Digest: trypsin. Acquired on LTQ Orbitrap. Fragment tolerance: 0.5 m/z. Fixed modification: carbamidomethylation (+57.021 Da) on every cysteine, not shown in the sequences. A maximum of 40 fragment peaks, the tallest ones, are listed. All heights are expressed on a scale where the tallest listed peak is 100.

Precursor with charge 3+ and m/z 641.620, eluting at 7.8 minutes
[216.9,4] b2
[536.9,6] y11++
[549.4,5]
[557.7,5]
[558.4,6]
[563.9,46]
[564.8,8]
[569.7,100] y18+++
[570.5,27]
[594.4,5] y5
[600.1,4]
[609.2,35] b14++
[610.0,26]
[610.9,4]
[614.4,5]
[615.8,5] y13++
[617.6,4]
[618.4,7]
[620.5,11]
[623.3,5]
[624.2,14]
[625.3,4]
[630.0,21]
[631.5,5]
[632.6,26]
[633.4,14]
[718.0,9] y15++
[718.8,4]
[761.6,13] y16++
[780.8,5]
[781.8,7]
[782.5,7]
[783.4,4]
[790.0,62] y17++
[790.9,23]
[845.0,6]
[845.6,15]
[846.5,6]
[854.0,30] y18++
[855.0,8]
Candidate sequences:
1. SEQGSM[+15.9949]GGTGGGHGLAGQYR, probability 0.90
Modified residues: oxidation on M6 | Molecular formula: C76H119N27O30S | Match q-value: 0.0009 | Source protein: Helix-turn-helix transcriptional regulator (DEE74_09190, A0A2P4RCT6)